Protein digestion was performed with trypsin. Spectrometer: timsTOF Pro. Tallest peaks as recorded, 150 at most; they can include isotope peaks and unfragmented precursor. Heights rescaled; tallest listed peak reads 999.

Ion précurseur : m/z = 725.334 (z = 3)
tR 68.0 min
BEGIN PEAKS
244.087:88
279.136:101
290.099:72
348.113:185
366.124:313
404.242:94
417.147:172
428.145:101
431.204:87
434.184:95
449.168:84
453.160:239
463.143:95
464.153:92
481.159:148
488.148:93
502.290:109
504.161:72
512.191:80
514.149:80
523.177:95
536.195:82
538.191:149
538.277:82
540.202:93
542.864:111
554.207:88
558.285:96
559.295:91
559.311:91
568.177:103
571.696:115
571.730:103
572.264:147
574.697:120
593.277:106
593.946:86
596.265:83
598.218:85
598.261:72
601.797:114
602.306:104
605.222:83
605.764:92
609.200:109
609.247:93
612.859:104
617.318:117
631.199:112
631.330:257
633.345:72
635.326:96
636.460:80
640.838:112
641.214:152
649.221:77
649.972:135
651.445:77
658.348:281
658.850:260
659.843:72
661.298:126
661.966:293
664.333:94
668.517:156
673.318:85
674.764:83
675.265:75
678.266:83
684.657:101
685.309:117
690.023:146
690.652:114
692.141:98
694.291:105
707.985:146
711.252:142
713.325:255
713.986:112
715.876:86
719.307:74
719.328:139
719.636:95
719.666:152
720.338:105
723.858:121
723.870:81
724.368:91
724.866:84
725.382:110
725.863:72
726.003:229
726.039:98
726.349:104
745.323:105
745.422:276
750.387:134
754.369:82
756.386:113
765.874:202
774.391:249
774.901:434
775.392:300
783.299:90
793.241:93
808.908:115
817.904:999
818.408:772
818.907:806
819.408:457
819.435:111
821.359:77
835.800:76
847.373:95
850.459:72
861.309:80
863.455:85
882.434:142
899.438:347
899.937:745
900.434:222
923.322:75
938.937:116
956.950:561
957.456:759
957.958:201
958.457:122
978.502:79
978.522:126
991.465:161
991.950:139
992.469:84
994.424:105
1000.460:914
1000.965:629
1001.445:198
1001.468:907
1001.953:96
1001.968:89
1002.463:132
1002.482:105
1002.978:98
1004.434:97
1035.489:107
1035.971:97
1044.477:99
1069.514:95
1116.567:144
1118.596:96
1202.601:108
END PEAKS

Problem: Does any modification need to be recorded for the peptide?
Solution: Modifications to report: none.

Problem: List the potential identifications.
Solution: SSSDYSTMLSHSFLEDVIR - confident, 99%

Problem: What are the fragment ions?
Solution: [(502.29, "y4"), (631.33, "y5 +E"), (978.52, "y8 +SFL"), (558.29, "y9^2+ +H"), (1202.60, "y10 +S"), (601.80, "y10^2+"), (658.35, "y11^2+ +L"), (774.39, "y13^2+ +TM"), (817.90, "y14^2+ +S"), (899.44, "y15^2+ +Y"), (956.95, "y16^2+ +D"), (540.20, "b5"), (1000.46, "b18^2+"), (765.87, "y13-NH3^2+"), (808.91, "y14-H2O^2+"), (991.95, "y17-NH3^2+"), (1035.49, "y18-NH3^2+"), (244.09, "b3-H2O"), (609.20, "b6-H2O"), (991.47, "b18-H2O^2+"), (512.19, "a5"), (719.33, "parent-H2O^3+"), (348.11, "internal SDY-H2O"), (366.12, "internal SDY"), (453.16, "internal SSDY"), (658.85, "y11^2+ isotope"), (719.67, "parent-H2O^3+ isotope"), (818.41, "y14^2+ isotope"), (818.91, "y14^2+ 2nd isotope"), (819.41, "y14^2+ 3rd isotope"), (899.94, "y15^2+ isotope"), (900.43, "y15^2+ 2nd isotope"), (957.46, "y16^2+ isotope"), (957.96, "y16^2+ 2nd isotope"), (958.46, "y16^2+ 3rd isotope"), (1000.97, "b18^2+ isotope"), (1001.47, "b18^2+ 2nd isotope"), (1001.97, "b18^2+ 3rd isotope")]